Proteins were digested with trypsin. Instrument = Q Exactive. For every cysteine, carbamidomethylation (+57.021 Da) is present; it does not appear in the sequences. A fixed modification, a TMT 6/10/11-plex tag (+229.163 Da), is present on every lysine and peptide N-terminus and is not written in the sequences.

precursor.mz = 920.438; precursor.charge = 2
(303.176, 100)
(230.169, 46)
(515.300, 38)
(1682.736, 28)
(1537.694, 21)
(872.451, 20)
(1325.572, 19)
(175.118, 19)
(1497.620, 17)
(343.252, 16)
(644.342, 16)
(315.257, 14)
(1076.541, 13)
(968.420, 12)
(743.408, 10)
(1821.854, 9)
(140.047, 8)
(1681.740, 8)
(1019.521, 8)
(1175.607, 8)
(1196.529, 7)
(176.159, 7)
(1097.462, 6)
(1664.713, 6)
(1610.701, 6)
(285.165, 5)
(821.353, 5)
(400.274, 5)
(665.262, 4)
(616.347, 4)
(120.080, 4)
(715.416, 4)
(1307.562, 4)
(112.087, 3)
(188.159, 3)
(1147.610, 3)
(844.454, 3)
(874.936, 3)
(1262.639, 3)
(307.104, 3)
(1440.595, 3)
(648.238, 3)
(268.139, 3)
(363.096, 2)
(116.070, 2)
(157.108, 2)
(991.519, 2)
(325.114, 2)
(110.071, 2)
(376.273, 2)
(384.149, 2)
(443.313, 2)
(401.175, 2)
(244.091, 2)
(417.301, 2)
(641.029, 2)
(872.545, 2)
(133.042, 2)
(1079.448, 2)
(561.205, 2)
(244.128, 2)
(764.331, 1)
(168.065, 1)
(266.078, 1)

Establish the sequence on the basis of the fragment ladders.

With m/z 920.438 and charge 2+, the precursor has a neutral mass of 1838.861 Da.

y series (read from the C-terminus; start 19.018, water plus a proton):
y1 175.118: +156.100 = R
y2 303.176: +128.058 = Q
y? 665.262: +362.086 = a gap, left open
y? 764.331: +99.069 = V
y? 821.353: +57.022 = G
y? 968.420: +147.067 = F
y? 1097.462: +129.042 = E
y? 1196.529: +99.067 = V
y? 1325.572: +129.043 = E
y? 1440.595: +115.023 = D
y? 1497.620: +57.025 = G
Taking the last y ion from MH+ leaves 342.25 = L/I with the terminal +229.16

The b ladder begins at 1.007 (a proton) and is read from the N-terminus:
b1 343.252: +342.245 = L/I with the terminal +229.16
b2 400.274: +57.022 = G
b3 515.300: +115.026 = D
b4 644.342: +129.042 = E
b5 743.408: +99.066 = V
b6 872.451: +129.043 = E
b7 1019.521: +147.070 = F
b8 1076.541: +57.020 = G
b9 1175.607: +99.066 = V
b10 1262.639: +87.032 = S
b12 1537.694: +275.055 = a gap (could be C(+57.02) + D, in either order)
How far from the last b ion to MH+ minus water? 284.16 = a gap (could be Q + R, in either order)

Sequence with mass gaps: LGDEVEFGVS{275.055}QR. Read L as L or I.

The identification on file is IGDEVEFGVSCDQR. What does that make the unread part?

275.055 Da is C(+57.02)D, whose residues add up to 275.058.
Whole peptide: calculated 1838.867 Da, measured 1838.861.

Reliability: 0.99
Marked peaks: {"y2": 303.176, "intact tag": 230.169, "b3": 515.300, "b12": 1537.694, "b6": 872.451, "y11": 1325.572, "y1": 175.118, "y13": 1497.620, "b1": 343.252, "b4": 644.342, "a1": 315.257, "b8": 1076.541, "y8": 968.420, "b5": 743.408, "b7": 1019.521, "b9": 1175.607, "y10": 1196.529, "y9": 1097.462, "y2-H2O": 285.165, "y7": 821.353, "b2": 400.274, "y5": 665.262, "a4": 616.347, "F immonium": 120.080, "a5": 715.416, "y11-H2O": 1307.562, "R-NH3 immonium": 112.087, "a9": 1147.610, "a6": 844.454, "b10": 1262.639, "y12": 1440.595, "y5-NH3": 648.238, "internal SCD": 363.096, "y1-H2O": 157.108, "a7": 991.519, "y3-NH3": 401.175, "internal DQ": 244.091, "C(cam) immonium": 133.042, "y9-H2O": 1079.448, "y4-NH3": 561.205, "internal GVS": 244.128, "y6": 764.331}